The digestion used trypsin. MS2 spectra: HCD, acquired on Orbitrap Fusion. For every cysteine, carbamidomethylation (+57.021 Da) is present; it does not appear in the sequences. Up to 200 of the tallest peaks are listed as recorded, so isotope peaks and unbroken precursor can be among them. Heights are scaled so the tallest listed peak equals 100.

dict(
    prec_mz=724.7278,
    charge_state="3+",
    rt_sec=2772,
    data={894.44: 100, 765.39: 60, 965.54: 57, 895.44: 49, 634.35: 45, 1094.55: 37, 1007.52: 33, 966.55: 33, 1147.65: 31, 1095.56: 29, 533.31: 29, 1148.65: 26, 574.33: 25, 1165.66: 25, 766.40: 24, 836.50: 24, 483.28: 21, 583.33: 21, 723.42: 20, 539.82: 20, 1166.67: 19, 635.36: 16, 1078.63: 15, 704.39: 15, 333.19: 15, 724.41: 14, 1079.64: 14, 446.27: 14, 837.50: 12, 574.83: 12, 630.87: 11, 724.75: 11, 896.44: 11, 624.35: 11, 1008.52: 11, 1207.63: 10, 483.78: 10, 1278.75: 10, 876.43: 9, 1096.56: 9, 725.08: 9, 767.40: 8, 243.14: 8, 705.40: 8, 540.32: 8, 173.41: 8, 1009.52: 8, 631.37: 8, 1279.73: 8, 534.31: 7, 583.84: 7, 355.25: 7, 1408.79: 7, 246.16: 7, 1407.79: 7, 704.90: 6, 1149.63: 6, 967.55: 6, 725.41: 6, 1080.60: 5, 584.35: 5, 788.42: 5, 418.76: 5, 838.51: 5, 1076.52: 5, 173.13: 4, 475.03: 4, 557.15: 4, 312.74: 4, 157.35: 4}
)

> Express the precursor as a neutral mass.
In daltons, 2171.162, from (m/z − 1.00728) × 3.

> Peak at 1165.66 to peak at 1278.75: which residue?
Taking the difference yields 113.09, in agreement with leucine or isoleucine (L/I), residue mass 113.08.

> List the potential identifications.
VVRPGDVLELSIEMTSLSAR
Certainty: 0.99

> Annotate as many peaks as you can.
246.16 (y2+); 333.19 (y3+); 446.27 (y4+); 533.31 (y5+); 634.35 (y6+); 765.39 (y7+); 894.44 (y8+); 1007.52 (y9+); 1094.55 (y10+); 1207.63 (y11+); 355.25 (b3+); 624.35 (b6+); 836.50 (b8+); 418.76 (b8++); 965.54 (b9+); 483.28 (b9++); 1078.63 (b10+); 539.82 (b10++); 1165.66 (b11+); 583.33 (b11++); 1278.75 (b12+); 1407.79 (b13+); 704.39 (b13++); 876.43 (y8-H2O+); 1147.65 (b11-H2O+); 574.33 (b11-H2O++); 630.87 (b12-H2O++); 243.14 (internal LE); 483.78 (b9++ isotope); 534.31 (y5+ isotope); 540.32 (b10++ isotope); 574.83 (b11-H2O++ isotope); 583.84 (b11++ isotope); 631.37 (b12-H2O++ isotope); 635.36 (y6+ isotope); 704.90 (b13++ isotope); 705.40 (b13++ 2nd isotope); 766.40 (y7+ isotope); 767.40 (y7+ 2nd isotope); 837.50 (b8+ isotope); 838.51 (b8+ 2nd isotope); 895.44 (y8+ isotope); 896.44 (y8+ 2nd isotope); 966.55 (b9+ isotope); 967.55 (b9+ 2nd isotope); 1008.52 (y9+ isotope); 1009.52 (y9+ 2nd isotope); 1079.64 (b10+ isotope); 1095.56 (y10+ isotope); 1096.56 (y10+ 2nd isotope); 1148.65 (b11-H2O+ isotope); 1166.67 (b11+ isotope); 1408.79 (b13+ isotope)

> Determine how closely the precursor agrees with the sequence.
The mass error is -0.2 ppm, as the calculated m/z is 724.7279.

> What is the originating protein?
3-hydroxyacyl-[acyl-carrier-protein] dehydratase FabZ (fabZ, A0A0D8FR67), residues 95 to 114.

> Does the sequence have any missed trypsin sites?
It has none.

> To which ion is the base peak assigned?
At m/z 894.44: y8+, corresponding to the last 8 residues (EMTSLSAR), charge 1+.